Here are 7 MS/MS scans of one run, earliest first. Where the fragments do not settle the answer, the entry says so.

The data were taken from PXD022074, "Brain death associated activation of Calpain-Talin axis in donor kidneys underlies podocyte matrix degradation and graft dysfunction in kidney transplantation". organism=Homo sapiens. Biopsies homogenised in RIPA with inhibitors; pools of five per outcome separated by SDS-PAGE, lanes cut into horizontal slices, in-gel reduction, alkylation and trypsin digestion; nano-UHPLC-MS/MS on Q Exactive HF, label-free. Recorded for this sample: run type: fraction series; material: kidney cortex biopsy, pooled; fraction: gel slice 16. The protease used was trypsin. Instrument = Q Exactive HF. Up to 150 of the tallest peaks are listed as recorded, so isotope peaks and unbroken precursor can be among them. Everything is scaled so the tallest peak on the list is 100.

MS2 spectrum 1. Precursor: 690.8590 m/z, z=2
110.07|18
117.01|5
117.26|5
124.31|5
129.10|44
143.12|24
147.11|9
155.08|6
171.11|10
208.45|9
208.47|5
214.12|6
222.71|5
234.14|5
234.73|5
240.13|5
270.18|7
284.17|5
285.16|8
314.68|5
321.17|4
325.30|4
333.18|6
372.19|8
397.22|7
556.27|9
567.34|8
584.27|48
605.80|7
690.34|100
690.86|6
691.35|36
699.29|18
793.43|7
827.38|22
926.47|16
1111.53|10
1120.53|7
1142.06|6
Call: GIVNAVKDPDAN[Ammonia-loss]GK, moderate
Ions assigned: y1-H2O (129.10), a2 (143.12), y1 (147.11), b2 (171.11), int VN (214.12), b3 (270.18), int VNA (285.16), y4 (372.19), y11 2+ (556.27), y6 (584.27), y12 2+ (605.80), prec 2+ (690.86), y7 (699.29), y8 (827.38), y11 (1111.53)

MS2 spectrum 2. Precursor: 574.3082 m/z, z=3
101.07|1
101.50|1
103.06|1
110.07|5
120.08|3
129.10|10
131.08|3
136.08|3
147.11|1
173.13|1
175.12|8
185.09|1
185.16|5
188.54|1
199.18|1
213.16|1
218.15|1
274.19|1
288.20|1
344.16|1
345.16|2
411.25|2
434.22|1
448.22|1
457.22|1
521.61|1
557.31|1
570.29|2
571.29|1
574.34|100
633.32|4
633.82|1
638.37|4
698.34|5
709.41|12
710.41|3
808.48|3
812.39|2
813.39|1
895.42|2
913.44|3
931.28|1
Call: [Acetyl]-ERELQNTVANLHVR, moderate
Ions assigned: imm Q (101.07), imm H (110.07), y1 (175.12), y2 (274.19), int QNT (344.16), y3 (411.25), b7-H2O 2+ (448.22), b4 (570.29), b4 iso1 (571.29), y5 (638.37), b5 (698.34), y6 (709.41), y6 iso1 (710.41), y7 (808.48), b6 (812.39), b6 iso1 (813.39), b7-H2O (895.42), b7 (913.44)

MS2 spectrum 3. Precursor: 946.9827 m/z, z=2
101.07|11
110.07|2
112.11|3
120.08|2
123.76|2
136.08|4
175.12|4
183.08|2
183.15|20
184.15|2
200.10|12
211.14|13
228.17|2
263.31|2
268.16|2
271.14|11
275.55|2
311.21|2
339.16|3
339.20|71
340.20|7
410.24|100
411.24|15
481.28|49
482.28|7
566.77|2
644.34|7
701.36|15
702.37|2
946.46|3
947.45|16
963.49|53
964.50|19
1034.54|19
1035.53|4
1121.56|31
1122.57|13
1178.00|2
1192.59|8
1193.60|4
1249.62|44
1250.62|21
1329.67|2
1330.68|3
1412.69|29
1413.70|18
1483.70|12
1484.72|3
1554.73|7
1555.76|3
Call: [Delta:H(2)C(2)]-ALQAAYGASAPSMTSATLR, strong
Calculated mass: 1891.9462 Da
Error: +2.5 ppm
Ions assigned: imm Q (101.07), imm Y (136.08), y1 (175.12), a2 (183.15), a2 iso1 (184.15), int QA (200.10), b2 (211.14), int QAA (271.14), a3 (311.21), b3 (339.20), b3 iso1 (340.20), b4 (410.24), b4 iso1 (411.24), b5 (481.28), b5 iso1 (482.28), b6 (644.34), b7 (701.36), b7 iso1 (702.37), y9 (963.49), y9 iso1 (964.50), y10 (1034.54), y11 (1121.56), y11 iso1 (1122.57), y12 (1192.59), y13 (1249.62), y13 iso1 (1250.62), y14 (1412.69), y14 iso1 (1413.70), y15 (1483.70)

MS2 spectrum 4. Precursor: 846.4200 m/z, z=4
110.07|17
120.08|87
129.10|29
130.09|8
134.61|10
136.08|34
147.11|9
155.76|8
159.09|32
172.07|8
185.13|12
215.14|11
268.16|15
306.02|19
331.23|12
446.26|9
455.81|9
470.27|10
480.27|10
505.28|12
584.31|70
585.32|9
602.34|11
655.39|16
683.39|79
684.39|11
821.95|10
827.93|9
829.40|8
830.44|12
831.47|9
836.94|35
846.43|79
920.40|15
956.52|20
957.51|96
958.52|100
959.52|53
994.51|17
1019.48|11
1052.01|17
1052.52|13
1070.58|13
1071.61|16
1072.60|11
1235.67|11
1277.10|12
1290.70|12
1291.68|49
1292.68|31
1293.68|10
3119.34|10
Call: REALNVFGNDYDTEDGTGVRDYIHVVDLAK at M+1, moderate or REALNVFGN[Deamidated]DYDTEDGTGVRDYIHVVDLAK, very weak
The 1 Da shift has two readings: isotope or deamidation.
Ions assigned for the leading candidate: imm H (110.07), imm F (120.08), y1-H2O (129.10), y1-NH3 (130.09), imm Y (136.08), y1 (147.11), y3 (331.23), y4 (446.26), b4 (470.27), b5 (584.31), b5 iso1 (585.32), a6 (655.39), b6 (683.39), b6 iso1 (684.39), y15 2+ (821.95), b7 (830.44), y18 2+ (994.51), y19 2+ (1052.01), y19 2+ iso1 (1052.52)

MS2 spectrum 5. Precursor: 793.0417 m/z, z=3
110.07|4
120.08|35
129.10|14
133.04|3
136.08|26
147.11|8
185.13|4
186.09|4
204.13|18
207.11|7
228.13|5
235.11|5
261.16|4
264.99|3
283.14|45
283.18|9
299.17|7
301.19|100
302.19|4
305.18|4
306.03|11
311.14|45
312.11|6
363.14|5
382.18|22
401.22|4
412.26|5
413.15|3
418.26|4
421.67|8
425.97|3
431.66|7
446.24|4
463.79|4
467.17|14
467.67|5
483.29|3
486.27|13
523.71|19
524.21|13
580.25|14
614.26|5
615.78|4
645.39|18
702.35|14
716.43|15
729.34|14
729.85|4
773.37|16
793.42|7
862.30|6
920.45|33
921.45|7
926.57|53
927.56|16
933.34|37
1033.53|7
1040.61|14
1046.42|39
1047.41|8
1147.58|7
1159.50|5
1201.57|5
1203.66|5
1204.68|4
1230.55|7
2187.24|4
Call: C[Propionamide]HDFQC[Carbamidomethyl]ALLANLFASEGQPGK, moderate
Ions assigned: imm H (110.07), imm F (120.08), y1-H2O (129.10), imm C(cam) (133.04), y1 (147.11), int AL (185.13), int AN (186.09), y2 (204.13), int NL (228.13), int LF (261.16), y3-H2O (283.18), int LAN (299.17), y3 (301.19), y3 iso1 (302.19), b2 (312.11), b6 2+ (431.66), int ANLF (446.24), b7 2+ (467.17), b7 2+ iso1 (467.67), y5 (486.27), b8 2+ (523.71), b8 2+ iso1 (524.21), b9 2+ (580.25), b10 2+ (615.78), y7 (702.35), b12 2+ (729.34), b12 2+ iso1 (729.85), y8 (773.37), b6 (862.30), y9 (920.45), y9 iso1 (921.45), b7 (933.34), y10 (1033.53), b8 (1046.42), b8 iso1 (1047.41), y11 (1147.58), b9 (1159.50), y12-NH3 (1201.57), b10 (1230.55)

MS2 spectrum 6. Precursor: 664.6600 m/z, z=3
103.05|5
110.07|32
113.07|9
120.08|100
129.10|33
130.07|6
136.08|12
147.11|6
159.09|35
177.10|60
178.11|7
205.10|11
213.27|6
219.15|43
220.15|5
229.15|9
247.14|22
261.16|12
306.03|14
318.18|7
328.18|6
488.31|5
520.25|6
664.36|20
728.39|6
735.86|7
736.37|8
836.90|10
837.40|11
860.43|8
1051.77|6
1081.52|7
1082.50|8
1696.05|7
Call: GFLSDLRDMLDSHLENK at M+2, moderate
Ions assigned: imm H (110.07), imm F (120.08), y1-H2O (129.10), y1 (147.11), a2 (177.10), a2 iso1 (178.11), b2 (205.10), y2 (261.16), b3 (318.18), y12 2+ (735.86), y12 2+ iso1 (736.37), y14 2+ (836.90), y14 2+ iso1 (837.40)

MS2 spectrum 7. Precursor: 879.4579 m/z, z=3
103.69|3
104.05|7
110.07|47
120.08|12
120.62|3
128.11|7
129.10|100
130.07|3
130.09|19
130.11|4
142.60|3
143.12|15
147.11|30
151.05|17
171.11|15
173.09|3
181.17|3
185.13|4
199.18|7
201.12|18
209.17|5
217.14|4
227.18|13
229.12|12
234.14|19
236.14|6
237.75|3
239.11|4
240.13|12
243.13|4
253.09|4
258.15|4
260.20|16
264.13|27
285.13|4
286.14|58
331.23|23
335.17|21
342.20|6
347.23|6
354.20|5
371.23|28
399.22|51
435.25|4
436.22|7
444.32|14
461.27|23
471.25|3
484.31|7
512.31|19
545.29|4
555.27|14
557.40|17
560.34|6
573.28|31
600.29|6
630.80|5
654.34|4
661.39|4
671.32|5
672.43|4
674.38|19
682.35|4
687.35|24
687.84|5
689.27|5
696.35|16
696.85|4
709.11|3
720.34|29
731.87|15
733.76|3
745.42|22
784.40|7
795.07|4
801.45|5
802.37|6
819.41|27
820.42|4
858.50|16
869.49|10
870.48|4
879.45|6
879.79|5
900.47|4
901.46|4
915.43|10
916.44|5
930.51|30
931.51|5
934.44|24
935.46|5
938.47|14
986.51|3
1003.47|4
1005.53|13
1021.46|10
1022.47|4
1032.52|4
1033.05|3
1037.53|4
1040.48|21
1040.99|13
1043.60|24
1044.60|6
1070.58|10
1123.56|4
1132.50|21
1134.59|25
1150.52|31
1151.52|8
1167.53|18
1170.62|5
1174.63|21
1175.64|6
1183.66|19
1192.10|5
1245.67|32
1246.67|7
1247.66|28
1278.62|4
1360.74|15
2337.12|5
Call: none found